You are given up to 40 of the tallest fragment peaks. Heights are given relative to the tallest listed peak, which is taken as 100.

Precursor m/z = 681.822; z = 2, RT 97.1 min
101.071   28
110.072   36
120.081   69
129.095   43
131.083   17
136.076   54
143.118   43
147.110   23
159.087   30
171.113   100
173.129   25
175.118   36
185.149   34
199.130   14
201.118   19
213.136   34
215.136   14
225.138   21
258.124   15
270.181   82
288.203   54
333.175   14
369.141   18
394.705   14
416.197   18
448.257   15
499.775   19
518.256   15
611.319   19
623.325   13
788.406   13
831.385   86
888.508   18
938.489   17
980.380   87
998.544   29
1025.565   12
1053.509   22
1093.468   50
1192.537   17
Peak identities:
- a(2), 143.118
- b(2), 171.113
- y(1), 175.118
- b(3), 270.181
- y(2), 288.203
- y(7)++, 416.197
- y(4), 518.256
- y(7), 831.385
- y(8), 980.380
- y(9), 1093.468
- y(10), 1192.537
ID: AVVIC[Methylthio]PTDDDLR, confident, 99%
PTMs: methylthio (MMTS) blocking on C5
Theoretical neutral mass: 1361.6319 Da
Explained intensity: 46%
Protein: Heteroous nuclear ribonucleoprotein U like 1 (HNRNPUL1, A0A8V0Y631)

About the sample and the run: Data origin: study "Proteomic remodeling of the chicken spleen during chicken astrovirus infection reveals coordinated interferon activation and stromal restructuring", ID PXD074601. Taxon: Gallus gallus. The proteins had been digested by trypsin. MS used: Q Exactive.